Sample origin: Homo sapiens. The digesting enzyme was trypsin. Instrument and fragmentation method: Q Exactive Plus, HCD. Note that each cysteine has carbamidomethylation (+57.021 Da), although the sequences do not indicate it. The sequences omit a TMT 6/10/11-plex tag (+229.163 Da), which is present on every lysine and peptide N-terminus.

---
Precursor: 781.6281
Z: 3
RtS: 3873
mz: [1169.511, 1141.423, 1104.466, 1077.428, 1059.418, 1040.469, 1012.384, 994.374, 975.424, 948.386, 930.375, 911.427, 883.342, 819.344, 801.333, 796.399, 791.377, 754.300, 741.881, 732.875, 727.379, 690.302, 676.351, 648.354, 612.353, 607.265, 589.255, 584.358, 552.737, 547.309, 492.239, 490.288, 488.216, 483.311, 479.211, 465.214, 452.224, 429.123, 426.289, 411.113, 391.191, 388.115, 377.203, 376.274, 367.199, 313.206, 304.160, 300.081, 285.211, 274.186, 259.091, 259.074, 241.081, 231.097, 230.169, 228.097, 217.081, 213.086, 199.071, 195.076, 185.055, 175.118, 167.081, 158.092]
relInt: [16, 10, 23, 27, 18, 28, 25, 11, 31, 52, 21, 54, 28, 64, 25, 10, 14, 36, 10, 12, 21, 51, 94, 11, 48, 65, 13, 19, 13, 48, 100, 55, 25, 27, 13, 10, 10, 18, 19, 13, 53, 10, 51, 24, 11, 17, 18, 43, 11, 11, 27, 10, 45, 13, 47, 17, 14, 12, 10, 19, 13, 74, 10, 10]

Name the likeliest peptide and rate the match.
M(ox)LGEDS(ph)DEEEEM(ox)DTSER
P(correct): 99%

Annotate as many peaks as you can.
158.092 y1-NH3+, 175.118 y1+, 199.071 DT-H2O internal, 217.081 DT internal, 230.169 whole tag, 231.097 EE-CO internal, 241.081 EE-H2O internal, 259.091 EE internal, 304.160 y2+, 377.203 b1+, 391.191 y3+, 426.289 b2-CH4SO+, 483.311 b3-CH4SO+, 490.288 b2+, 492.239 y4+, 547.309 b3+, 589.255 y5-H2O+, 607.265 y5+, 612.353 b4-CH4SO+, 648.354 a4+, 676.351 b4+, 690.302 y6-CH4SO+, 727.379 b5-CH4SO+, 754.300 y6+, 791.377 b5+, 819.344 y7-CH4SO+, 883.342 y7+, 948.386 y8-CH4SO+, 975.424 b7-H3PO4+, 994.374 y8-H2O+, 1012.384 y8+, 1077.428 y9-CH4SO+, 1104.466 b8-H3PO4+, 1141.423 y9+

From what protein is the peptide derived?
Kanadaptin (SLC4A1AP, Q9BWU0), residues 253 to 269.

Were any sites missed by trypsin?
There are none.

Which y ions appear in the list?
y1, y2, y3, y4, y5, y6, y7, y8 and y9.

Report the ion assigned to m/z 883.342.
The peak at m/z 883.342 belongs to y7+, i.e. the last 7 residues (EMDTSER), charge 1+.